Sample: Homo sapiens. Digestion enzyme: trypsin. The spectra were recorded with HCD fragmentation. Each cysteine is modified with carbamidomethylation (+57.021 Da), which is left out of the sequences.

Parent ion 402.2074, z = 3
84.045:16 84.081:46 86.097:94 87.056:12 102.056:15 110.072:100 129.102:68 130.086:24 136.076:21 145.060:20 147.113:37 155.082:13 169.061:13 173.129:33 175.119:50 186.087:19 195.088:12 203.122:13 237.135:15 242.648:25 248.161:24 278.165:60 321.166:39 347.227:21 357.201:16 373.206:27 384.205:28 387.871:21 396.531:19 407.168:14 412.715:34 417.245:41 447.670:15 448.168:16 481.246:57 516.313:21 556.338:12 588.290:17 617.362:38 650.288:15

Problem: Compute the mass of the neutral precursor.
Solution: Subtract 1.00728 from the m/z and multiply the result by 3: 1203.600 Da.

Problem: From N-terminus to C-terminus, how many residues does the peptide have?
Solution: Its length is 11 residues.

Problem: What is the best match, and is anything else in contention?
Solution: [Carbamyl]-TVHGPDAHVTK 0.99

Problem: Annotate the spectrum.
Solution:
84.081 → immonium K-NH3
110.072 → immonium H
129.102 → y1-H2O
130.086 → y1-NH3
145.060 → b1
147.113 → y1
242.648 → y4^2
248.161 → y2
278.165 → y5^2
321.166 → y9^3
347.227 → y3
384.205 → y7^2
396.531 → prec-NH3^3
407.168 → int(HGPD)
412.715 → y8^2
481.246 → y9^2
650.288 → b6